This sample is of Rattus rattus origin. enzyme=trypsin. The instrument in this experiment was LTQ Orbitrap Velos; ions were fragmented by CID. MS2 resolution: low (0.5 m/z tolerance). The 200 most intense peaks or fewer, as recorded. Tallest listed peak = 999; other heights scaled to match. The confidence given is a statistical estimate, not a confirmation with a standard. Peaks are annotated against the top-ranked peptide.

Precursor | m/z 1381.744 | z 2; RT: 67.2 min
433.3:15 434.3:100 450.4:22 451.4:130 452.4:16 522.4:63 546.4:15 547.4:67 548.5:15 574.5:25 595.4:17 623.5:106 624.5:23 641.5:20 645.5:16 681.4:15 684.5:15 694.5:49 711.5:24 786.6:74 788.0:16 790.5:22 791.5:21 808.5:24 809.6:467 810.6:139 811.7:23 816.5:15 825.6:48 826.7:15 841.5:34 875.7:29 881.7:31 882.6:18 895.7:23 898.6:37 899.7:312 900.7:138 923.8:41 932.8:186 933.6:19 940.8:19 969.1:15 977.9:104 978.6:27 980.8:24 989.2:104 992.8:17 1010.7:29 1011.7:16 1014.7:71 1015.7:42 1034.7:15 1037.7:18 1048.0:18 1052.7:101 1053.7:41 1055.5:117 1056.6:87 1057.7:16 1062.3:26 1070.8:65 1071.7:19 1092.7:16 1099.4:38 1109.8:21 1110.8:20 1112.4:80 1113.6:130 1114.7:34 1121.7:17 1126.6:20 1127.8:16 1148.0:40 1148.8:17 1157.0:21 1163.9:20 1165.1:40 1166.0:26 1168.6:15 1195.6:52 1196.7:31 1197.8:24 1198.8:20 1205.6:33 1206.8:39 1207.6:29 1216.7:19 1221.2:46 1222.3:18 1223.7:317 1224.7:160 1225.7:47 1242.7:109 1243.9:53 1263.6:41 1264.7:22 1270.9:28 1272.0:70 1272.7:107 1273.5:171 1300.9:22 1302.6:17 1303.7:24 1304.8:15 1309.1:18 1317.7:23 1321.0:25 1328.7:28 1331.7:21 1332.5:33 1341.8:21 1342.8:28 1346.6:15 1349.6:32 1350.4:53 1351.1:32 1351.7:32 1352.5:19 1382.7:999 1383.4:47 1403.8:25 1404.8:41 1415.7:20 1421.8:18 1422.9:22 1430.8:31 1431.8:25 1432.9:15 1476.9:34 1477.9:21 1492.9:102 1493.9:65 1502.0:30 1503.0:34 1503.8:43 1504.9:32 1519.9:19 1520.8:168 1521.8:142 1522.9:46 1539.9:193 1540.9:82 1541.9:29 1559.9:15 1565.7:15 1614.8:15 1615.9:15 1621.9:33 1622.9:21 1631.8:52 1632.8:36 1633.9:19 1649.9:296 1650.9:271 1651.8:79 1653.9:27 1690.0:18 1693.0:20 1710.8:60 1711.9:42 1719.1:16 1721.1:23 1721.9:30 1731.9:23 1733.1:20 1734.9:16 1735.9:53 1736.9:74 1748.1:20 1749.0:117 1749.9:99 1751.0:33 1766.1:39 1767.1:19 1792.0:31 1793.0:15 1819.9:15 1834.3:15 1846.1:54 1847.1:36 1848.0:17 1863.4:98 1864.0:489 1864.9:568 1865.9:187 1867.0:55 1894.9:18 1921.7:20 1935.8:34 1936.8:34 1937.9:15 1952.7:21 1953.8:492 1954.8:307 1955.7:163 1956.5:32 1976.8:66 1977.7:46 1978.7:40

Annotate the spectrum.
{"451.4": "y1", "522.4": "y2", "623.5": "y3", "786.6": "y4", "899.7": "y5", "1014.7": "y6", "1113.6": "y7", "1242.7": "y8", "1341.8": "y9", "1539.9": "y11", "1653.9": "y12", "977.9": "y15++", "434.3": "b1", "547.4": "b2", "694.5": "b3", "809.6": "b4", "1052.7": "b6", "1223.7": "b8", "1421.8": "b10", "1520.8": "b11", "1649.9": "b12", "825.6": "b12++", "1749.0": "b13", "1864.0": "b14", "932.8": "b14++", "989.2": "b15++", "1070.8": "b16++", "433.3": "y1-H2O", "1693.0": "y13-H2O", "1092.7": "b7-NH3", "1205.6": "b8-H2O", "1303.7": "b9-NH3", "1403.8": "b10-H2O", "1404.8": "b10-NH3", "1503.8": "b11-NH3", "1631.8": "b12-H2O", "1731.9": "b13-NH3", "1195.6": "a8", "1492.9": "a11", "452.4": "y1 isotope", "548.5": "b2 isotope", "624.5": "y3 isotope", "810.6": "b4 isotope", "900.7": "y5 isotope", "1015.7": "y6 isotope", "1053.7": "b6 isotope", "1114.7": "y7 isotope", "1243.9": "y8 isotope", "1304.8": "b9-NH3 isotope", "1504.9": "b11-NH3 isotope", "1540.9": "y11 isotope", "1650.9": "b12 isotope", "1733.1": "b13-NH3 isotope", "1749.9": "b13 isotope", "1864.9": "b14 isotope"}

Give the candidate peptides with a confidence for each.
(+304.21)-EIFDSRGNPTVEVDLYTAK(+304.21)
Assignment confidence: 0.99
Could also be: none close

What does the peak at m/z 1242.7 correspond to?
m/z 1242.7 represents y8, namely the last 8 residues (EVDLYTAK), charge 1+.